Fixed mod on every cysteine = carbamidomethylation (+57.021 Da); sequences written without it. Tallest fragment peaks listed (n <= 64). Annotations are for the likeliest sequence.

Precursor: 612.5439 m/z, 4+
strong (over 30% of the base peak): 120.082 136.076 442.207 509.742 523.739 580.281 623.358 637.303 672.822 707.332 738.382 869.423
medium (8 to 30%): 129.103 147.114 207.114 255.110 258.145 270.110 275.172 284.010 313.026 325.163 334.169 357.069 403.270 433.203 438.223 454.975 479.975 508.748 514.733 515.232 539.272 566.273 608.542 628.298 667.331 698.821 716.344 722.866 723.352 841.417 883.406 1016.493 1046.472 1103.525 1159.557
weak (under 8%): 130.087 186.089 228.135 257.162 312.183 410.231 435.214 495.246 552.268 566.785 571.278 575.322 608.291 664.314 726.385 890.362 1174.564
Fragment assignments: imm(F) at 120.082, y_1-H2O+ at 129.103, y_1-NH3+ at 130.087, imm(Y) at 136.076, y_1+ at 147.114, internal NA at 186.089, internal IN at 228.135, y_2-H2O+ at 257.162, y_2-NH3+ at 258.145, y_2+ at 275.172, y_5++ at 312.183, b_6-H2O++ at 325.163, b_6++ at 334.169, y_3+ at 403.270, a_4+ at 410.231, b_8-H2O++ at 433.203, y_7++ at 435.214, b_4+ at 438.223, b_8++ at 442.207, y_8++ at 508.748, b_9-H2O++ at 514.733, b_9-H2O++ isotope at 515.232, b_9++ at 523.739, b_5+ at 539.272, y_9++ at 552.268, b_10-H2O++ at 571.278, b_10++ at 580.281, p-NH3++++ at 608.291, p-NH3++++ isotope at 608.542, y_5+ at 623.358, b_11-H2O++ at 628.298, b_11++ at 637.303, b_12-NH3++ at 664.314, b_6+ at 667.331, b_12++ at 672.822, b_13-H2O++ at 707.332, b_13++ at 716.344, y_6+ at 738.382, y_7+ at 869.423, b_8+ at 883.406, y_8+ at 1016.493, b_9+ at 1046.472, y_9+ at 1103.525, b_10+ at 1159.557, y_10+ at 1174.564
Match: RSGHTQTDYINASFMDGYKQK 99%
PTMs: none | Formula: C105H159N31O35S | Monoisotopic mass: 2446.1336 Da | Source protein: Tyrosine-protein phosphatase non-receptor type 9 (PTPN9, P43378) | Location: 349-369 | Measured neutral mass: 2446.146 Da

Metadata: Source organism: Homo sapiens. The proteins had been digested by trypsin. Dissociation method: HCD.